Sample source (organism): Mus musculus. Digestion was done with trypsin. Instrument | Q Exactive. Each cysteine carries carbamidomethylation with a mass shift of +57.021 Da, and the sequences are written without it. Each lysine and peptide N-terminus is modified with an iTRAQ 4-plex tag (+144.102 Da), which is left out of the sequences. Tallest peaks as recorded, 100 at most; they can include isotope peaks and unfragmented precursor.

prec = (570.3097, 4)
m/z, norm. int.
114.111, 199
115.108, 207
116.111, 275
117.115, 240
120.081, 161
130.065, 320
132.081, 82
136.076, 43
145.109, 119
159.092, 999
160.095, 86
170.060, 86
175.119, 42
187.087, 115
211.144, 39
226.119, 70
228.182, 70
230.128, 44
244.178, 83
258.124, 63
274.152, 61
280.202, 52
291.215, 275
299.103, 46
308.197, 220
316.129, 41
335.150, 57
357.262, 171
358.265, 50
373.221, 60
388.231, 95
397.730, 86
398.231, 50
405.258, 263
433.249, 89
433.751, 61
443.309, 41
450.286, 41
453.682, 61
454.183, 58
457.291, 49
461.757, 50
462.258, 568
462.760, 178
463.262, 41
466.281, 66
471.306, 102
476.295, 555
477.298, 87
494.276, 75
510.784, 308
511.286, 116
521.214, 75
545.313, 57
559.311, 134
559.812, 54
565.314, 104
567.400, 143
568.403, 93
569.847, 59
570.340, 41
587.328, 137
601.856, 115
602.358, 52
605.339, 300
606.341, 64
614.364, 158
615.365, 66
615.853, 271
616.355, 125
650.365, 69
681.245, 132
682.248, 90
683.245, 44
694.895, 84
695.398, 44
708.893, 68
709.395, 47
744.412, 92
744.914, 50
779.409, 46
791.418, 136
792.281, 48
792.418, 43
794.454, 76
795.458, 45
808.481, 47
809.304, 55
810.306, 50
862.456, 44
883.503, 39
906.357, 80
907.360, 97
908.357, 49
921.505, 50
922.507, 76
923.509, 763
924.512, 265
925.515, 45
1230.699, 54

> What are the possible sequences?
EVYKDPPLWAWEANK (very strong)

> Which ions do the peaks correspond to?
114.111 [tag reporter], 115.108 [tag reporter], 116.111 [tag reporter], 117.115 [tag reporter], 136.076 [Imm-Y], 145.109 [cleaved tag], 159.092 [Imm-W], 160.095 [Imm-W iso1], 211.144 [internal PL], 230.128 [internal WA-CO], 258.124 [internal WA], 274.152 [b1], 291.215 [y1], 308.197 [internal PPL], 316.129 [internal WE], 373.221 [b2], 388.231 [y2-NH3], 405.258 [y2], 462.258 [b5^2], 462.760 [b5^2 iso1], 463.262 [b5^2 iso2], 476.295 [y3], 477.298 [y3 iso1], 494.276 [internal PPLW], 510.784 [b6^2], 511.286 [b6^2 iso1], 559.311 [b7^2], 559.812 [b7^2 iso1], 565.314 [internal PPLWA], 587.328 [y4-H2O], 605.339 [y4], 606.341 [y4 iso1], 615.853 [b8^2], 616.355 [b8^2 iso1], 650.365 [internal VYKD], 708.893 [b9^2], 709.395 [b9^2 iso1], 744.412 [b10^2], 744.914 [b10^2 iso1], 791.418 [y5], 792.418 [y5 iso1], 808.481 [b4], 862.456 [y6], 923.509 [b5], 924.512 [b5 iso1], 925.515 [b5 iso2], 1230.699 [b8]

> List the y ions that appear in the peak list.
y1, y2, y3, y4, y5 and y6.